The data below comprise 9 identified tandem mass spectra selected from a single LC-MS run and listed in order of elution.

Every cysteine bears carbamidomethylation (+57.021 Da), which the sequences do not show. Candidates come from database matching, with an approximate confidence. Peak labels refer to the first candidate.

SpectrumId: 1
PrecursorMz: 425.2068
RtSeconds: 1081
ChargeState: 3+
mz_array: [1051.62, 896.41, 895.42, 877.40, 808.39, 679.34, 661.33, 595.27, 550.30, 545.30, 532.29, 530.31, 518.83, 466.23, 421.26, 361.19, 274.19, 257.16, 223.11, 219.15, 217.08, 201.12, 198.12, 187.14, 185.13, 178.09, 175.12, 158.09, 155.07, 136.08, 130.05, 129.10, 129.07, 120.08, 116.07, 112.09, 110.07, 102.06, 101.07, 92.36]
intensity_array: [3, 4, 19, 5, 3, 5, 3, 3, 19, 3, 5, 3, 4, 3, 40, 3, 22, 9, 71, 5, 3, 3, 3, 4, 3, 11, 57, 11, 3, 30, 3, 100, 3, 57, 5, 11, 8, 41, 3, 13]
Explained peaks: imm(E) at 102.06, imm(R-17) at 112.09, imm(F) at 120.08, imm(Y) at 136.08, y1-17 at 158.09, y1 at 175.12, int(SE) at 217.08, a2 at 223.11, y2-17 at 257.16, y2 at 274.19, b3-18 at 361.19, y3 at 421.26, b4 at 466.23, y4-18 at 532.29, y4 at 550.30, b5 at 595.27, y5-18 at 661.33, y5 at 679.34, y6 at 808.39, y7-18 at 877.40, y7 at 895.42
Candidates:
#1 SYKSEEEFVR - 0.99
Mods: none
Precursor mass error: -0.0 ppm
Bond coverage: 7 of 9
Species: Salmo salar
Neutral mass: 1272.599 Da

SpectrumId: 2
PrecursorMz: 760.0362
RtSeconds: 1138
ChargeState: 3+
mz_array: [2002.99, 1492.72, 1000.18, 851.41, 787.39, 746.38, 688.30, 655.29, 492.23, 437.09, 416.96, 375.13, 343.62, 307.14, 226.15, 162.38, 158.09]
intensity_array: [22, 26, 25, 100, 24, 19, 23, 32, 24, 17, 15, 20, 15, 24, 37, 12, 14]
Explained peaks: a2 at 158.09, int(PK) at 226.15, y2 at 307.14, y4 at 492.23, y5 at 655.29, b6 at 688.30, b7 at 787.39, y7 at 851.41
Candidates:
#1 NAKDCVVPKAENTPVYGQCK - 0.90
Mods: only the fixed ones
Precursor mass error: -0.6 ppm
Bond coverage: 6 of 19
Species: Salmo salar
Neutral mass: 2277.087 Da

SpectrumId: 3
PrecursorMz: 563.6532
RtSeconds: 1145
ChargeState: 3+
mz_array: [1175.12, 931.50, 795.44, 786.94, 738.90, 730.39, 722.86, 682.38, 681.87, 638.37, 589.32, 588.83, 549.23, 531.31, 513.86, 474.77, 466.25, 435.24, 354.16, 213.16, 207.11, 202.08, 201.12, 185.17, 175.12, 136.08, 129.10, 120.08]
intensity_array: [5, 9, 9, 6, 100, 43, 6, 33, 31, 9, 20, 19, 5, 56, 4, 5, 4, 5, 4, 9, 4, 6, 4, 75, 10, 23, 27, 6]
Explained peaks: imm(Y) at 136.08, y1 at 175.12, a2 at 185.17, int(NS) at 202.08, b2 at 213.16, y3 at 435.24, y7^2+ at 474.77, y8^2+ at 531.31, y9^2+ at 588.83, y9^2+ iso1 at 589.32, y10^2+ at 638.37, y11^2+ at 681.87, y11^2+ iso1 at 682.38, y12-17^2+ at 730.39, y12^2+ at 738.90, y13^2+ at 795.44, y7-17 at 931.50
Candidates:
#1 VINSVDIKQTRPYR - 0.99
Mods: none
Precursor mass error: +0.5 ppm
Bond coverage: 9 of 13
Species: Salmo salar
Neutral mass: 1687.938 Da

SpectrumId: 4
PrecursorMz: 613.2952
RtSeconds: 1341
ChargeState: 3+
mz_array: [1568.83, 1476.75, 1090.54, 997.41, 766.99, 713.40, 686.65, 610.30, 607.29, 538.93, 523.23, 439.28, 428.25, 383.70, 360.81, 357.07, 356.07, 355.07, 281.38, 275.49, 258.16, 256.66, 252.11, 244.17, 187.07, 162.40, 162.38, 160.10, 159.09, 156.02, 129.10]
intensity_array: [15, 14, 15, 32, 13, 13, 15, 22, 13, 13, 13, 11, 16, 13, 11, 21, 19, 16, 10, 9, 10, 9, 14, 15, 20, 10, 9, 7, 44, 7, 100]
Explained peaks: y1-18 at 129.10, imm(W) at 159.09, imm(W) iso1 at 160.10, y2 at 244.17, y7^2+ at 383.70, b4 at 428.25, parent-18^3+ at 607.29, y5 at 610.30, b6 at 713.40
Candidates:
#1 KGEIWVDEDGVDHNPK - 0.90
Mods: none
Precursor mass error: -0.3 ppm
Bond coverage: 5 of 15
Species: Salmo salar
Neutral mass: 1836.864 Da

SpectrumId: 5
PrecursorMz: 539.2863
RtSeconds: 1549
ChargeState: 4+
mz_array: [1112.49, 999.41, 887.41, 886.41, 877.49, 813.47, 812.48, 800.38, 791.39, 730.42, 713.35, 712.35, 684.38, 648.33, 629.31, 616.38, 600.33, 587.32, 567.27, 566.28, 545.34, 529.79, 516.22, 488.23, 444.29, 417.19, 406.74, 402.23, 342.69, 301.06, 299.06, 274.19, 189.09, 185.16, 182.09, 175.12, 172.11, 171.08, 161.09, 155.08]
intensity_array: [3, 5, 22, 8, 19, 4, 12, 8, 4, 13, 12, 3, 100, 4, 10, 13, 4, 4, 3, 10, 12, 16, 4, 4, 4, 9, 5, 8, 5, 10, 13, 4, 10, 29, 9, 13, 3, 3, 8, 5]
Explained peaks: y1 at 175.12, a2 at 185.16, y2 at 274.19, y6^2+ at 342.69, y7^2+ at 406.74, y5 at 587.32, y12-18^2+ at 648.33, y6 at 684.38, y7 at 812.48
Candidates:
#1 VIGSYHAIDGDTLKPAQNVR - 0.90
Mods: none
Precursor mass error: -3.2 ppm
Bond coverage: 5 of 19
Species: Salmo salar
Neutral mass: 2153.116 Da

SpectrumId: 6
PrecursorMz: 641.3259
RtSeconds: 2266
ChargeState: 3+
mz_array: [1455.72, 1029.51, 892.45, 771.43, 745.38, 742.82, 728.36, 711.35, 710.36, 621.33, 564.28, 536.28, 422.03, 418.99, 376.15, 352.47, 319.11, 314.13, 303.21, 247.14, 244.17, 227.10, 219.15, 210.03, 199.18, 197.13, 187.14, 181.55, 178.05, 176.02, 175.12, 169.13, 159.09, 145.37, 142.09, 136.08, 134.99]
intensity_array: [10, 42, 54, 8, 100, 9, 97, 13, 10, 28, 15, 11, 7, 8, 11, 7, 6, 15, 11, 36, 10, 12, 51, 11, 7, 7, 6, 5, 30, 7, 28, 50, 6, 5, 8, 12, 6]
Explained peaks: b1 at 142.09, int(PV-28) at 169.13, y1 at 175.12, int(PV) at 197.13, int(EP) at 227.10, y2 at 303.21, int(PES) at 314.13, int(PESIH) at 564.28, int(PESIHF) at 711.35, y12^2+ at 728.36, y6 at 745.38, y7 at 892.45, y8 at 1029.51, y12 at 1455.72
Candidates:
#1 [+42.0106]-VEPVPESIHFPSEEKR - 0.90
Mods: acetylation on the N-terminus
Precursor mass error: -1.2 ppm
Bond coverage: 7 of 15
Species: Salmo salar
Neutral mass: 1920.956 Da

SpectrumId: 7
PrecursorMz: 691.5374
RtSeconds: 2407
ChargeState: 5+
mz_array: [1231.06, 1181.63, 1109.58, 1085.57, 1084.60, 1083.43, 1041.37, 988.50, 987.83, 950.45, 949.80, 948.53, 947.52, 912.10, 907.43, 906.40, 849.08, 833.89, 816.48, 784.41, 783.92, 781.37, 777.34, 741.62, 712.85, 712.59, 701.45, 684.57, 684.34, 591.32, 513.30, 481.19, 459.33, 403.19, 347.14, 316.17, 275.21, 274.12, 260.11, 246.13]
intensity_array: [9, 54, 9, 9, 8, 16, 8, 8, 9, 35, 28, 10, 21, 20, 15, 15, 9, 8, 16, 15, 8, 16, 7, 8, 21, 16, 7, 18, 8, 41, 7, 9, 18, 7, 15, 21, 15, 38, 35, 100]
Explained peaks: y2 at 275.21, b3-18 at 316.17, int(SVC) at 347.14, y4 at 459.33, int(PHMD) at 481.19, y10^2+ at 591.32, y6 at 701.45, y7 at 816.48, y24^3+ at 912.10, y8 at 947.52, y25^3+ at 949.80, y9 at 1084.60, y10 at 1181.63
Candidates:
#1 FSVCILGDQQHCDEAKAAELPHMDIEALKK - 0.90
Mods: only the fixed ones
Precursor mass error: -0.6 ppm
Bond coverage: 9 of 29
Neutral mass: 3452.651 Da

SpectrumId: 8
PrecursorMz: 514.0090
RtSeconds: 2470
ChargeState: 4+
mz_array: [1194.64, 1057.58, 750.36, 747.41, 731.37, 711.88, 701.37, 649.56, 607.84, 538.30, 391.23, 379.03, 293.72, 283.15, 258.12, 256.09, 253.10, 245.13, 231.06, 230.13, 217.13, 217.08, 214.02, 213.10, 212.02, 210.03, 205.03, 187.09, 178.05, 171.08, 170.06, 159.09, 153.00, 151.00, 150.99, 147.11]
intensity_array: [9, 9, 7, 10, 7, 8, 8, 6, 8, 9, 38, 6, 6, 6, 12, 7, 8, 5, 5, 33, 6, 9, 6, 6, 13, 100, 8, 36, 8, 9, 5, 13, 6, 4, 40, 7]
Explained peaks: y1 at 147.11, imm(W) at 159.09, a2 at 230.13, b2 at 258.12, y3 at 391.23, y4 at 538.30, y5 at 701.37, y8 at 1057.58, y9 at 1194.64
Candidates:
#1 AWTDSAVQHDIKYFPFK - 0.90
Mods: none
Precursor mass error: -1.8 ppm
Bond coverage: 7 of 16
Neutral mass: 2052.007 Da

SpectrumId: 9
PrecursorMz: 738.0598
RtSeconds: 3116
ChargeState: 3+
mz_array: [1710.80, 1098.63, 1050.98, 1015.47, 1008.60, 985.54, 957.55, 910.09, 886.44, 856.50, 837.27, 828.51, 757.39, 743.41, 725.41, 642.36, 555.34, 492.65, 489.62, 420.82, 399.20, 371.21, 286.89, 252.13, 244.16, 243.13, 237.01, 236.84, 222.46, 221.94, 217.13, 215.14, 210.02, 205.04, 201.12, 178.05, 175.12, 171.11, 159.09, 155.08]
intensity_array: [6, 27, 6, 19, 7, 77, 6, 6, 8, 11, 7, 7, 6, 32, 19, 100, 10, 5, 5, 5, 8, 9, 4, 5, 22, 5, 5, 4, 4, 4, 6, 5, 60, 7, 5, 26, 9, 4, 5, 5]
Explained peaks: int(PG) at 155.08, imm(W) at 159.09, int(LS) at 201.12, int(TI) at 215.14, int(IE) at 243.13, y2 at 244.16, int(PGP) at 252.13, int(PGPF) at 399.20, b4 at 555.34, b5 at 642.36, b6-18 at 725.41, b6 at 743.41, y7 at 757.39, a7 at 828.51, b7 at 856.50, y8 at 886.44, a8 at 957.55, b8 at 985.54, y9 at 1015.47, b9 at 1098.63
Candidates:
#1 RWVLSTIELVEEDPGPFPK - 0.99
Mods: none
Precursor mass error: +0.0 ppm
Bond coverage: 10 of 18
Neutral mass: 2211.158 Da

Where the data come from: The sample is from Salmo salar. The study tested how diets with graded levels of black soldier fly larvae meal or paste, replacing part of the protein of a fishmeal and plant protein control diet, affect gut health, immune response and the skin mucus proteome of pre-smolt Atlantic salmon. Seven diets (two controls, three larvae meal levels, two larvae paste levels) were fed to triplicate tanks for seven weeks, and skin mucus from three fish per diet was analysed by label-free proteomics. Skin mucus soluble protein (20 µg in PBS, pH 8 with ammonium bicarbonate) digested with trypsin overnight; nanoLC (Ultimate 3000) coupled to Q Exactive LC-MS/MS; MaxQuant label-free (MaxLFQ) quantification against salmon proteome. The sample: material: skin mucus; time: 7 weeks of feeding. The proteins were cleaved with trypsin. Spectra were acquired by HCD fragmentation; the instrument was Q Exactive.